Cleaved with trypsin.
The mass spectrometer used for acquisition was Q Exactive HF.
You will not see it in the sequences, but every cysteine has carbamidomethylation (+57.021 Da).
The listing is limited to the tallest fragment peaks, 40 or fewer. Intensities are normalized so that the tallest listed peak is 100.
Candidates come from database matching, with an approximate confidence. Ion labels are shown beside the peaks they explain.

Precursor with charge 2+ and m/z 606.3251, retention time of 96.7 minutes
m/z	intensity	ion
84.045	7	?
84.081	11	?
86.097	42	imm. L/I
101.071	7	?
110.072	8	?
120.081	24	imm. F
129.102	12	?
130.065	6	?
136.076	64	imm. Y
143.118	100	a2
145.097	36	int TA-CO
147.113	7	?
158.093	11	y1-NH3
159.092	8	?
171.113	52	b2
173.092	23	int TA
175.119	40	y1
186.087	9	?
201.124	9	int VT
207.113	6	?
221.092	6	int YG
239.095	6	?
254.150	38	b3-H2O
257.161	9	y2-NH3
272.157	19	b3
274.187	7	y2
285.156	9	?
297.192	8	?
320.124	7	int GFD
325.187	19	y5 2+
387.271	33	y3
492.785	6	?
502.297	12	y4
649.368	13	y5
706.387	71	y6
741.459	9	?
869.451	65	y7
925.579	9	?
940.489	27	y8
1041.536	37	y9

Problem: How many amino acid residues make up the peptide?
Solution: Number of residues: 11.

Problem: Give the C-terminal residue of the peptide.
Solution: Arginine, written R.

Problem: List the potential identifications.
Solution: AVTAYGFDIVR (99%)

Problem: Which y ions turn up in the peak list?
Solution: y1, y2, y3, y4, y5, y6, y7, y8 and y9.